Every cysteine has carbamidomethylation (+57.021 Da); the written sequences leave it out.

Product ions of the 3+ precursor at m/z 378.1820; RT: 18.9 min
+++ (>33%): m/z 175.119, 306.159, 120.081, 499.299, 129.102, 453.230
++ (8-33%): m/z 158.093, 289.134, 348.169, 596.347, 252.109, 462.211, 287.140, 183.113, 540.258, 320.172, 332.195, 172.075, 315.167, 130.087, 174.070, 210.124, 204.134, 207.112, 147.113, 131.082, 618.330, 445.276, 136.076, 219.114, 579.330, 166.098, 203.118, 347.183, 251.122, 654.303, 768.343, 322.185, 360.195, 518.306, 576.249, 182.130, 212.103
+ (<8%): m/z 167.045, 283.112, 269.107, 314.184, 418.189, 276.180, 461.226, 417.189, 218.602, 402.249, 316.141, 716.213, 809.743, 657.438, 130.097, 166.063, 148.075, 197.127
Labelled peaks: [(120.081, "Imm-F"), (158.093, "y1-NH3"), (175.119, "y1"), (210.124, "b2-H2O"), (218.602, "y3-NH3++"), (252.109, "HN internal"), (289.134, "y2-NH3"), (306.159, "y2"), (347.183, "b3-H2O"), (348.169, "b3-NH3"), (453.230, "y3"), (461.226, "b4-H2O"), (462.211, "b4-NH3"), (540.258, "y4"), (576.249, "b5-NH3"), (654.303, "y5"), (768.343, "y6")]
Best candidate: QVHNNSFMR, 0.99
Molecular formula: C47H73N17O14S; Monoisotopic mass: 1131.5244 Da; Error: -0.2 ppm; Matched intensity: 48%; Bond coverage: 6 of 8; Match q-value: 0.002; Protein match: Cell shape-determining protein MreB (mreB, B4EX30); Species: Proteus mirabilis; Order not shown by the fragments: Q1-H3

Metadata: The study covers Candida albicans and Proteus mirabilis HI4320. Sample conditions: strain: HI4320; medium: KBM cell culture medium; treatment: none (unconditioned medium); time: 5 h. Digested with trypsin. MS instrument: Q Exactive HF.